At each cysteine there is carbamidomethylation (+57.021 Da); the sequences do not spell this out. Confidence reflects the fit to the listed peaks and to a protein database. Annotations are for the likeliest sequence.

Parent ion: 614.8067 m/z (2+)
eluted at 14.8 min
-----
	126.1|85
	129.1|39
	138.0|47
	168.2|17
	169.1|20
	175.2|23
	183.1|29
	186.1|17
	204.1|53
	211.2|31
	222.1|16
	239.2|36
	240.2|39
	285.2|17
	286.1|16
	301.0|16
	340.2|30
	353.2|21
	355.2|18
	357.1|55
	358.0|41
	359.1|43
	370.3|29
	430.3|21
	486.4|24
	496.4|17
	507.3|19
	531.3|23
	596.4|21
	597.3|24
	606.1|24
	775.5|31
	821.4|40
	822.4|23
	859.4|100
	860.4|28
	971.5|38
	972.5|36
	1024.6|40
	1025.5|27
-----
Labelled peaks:
y1	175.2
y7	859.4
y7++	430.3
y8	972.5
b3	370.3
b2-H2O	239.2
b2-NH3	240.2
b3-NH3	353.2
p-H2O++	606.1
y7 M+1	860.4
Suggested sequence: QKLPCSENPR (fairly high, 90%)
Chemical formula: C50H85N17O17S
Calculated mass: 1227.6030 Da
Error: -3.4 ppm
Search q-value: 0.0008
From protein: Breast cancer type 1 susceptibility protein (BRCA1, P38398)
Neutral mass: 1227.599 Da
Residues whose order the peaks leave open: Q1-K2, P4-P9

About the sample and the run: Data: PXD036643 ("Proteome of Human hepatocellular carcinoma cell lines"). The origin of the sample is Homo sapiens. enzyme=trypsin. Mass spectrometer: Q Exactive HF. Fragmentation method: HCD. Fragment masses are of low resolution, good to about 0.5 m/z.